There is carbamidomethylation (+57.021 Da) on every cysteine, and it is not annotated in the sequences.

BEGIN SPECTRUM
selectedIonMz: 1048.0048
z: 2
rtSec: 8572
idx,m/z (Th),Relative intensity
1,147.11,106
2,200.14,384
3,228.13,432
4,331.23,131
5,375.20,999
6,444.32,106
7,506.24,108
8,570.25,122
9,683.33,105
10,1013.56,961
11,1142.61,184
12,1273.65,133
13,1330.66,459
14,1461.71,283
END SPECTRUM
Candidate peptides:
- NLFMQMGMEPSENAAIIAK	0.99
Modifications: none; Formula: C90H147N23O28S3; Calculated monoisotopic mass: 2093.9948 Da; Explained intensity: 98%; Backbone bonds with an ion: 11 of 18; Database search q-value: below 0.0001; Protein's organism: Mus musculus; Order not shown by the fragments: N1-L2, P10-A15, I17-A18
Interpreted peaks: 147.11 y_1+, 200.14 a_2+, 228.13 b_2+, 331.23 y_3+, 375.20 b_3+, 444.32 y_4+, 506.24 b_4+, 570.25 int. PSENAA, 1013.56 y_10+, 1142.61 y_11+, 1273.65 y_12+, 1330.66 y_13+, 1461.71 y_14+

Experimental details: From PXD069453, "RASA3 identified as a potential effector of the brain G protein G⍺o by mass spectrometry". The sample was obtained from Mus musculus. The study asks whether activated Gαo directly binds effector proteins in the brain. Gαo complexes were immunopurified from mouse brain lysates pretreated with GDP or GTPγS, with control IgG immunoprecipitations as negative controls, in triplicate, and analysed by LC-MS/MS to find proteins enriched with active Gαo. Experimental condition: material: whole brain lysate immunoprecipitate; treatment: anti-Gαo IP, GTPγS; dose: 100 µM nucleotide; extract: gel plug in-gel tryptic digest. The digestion used trypsin. The peptides were measured on Q Exactive Plus.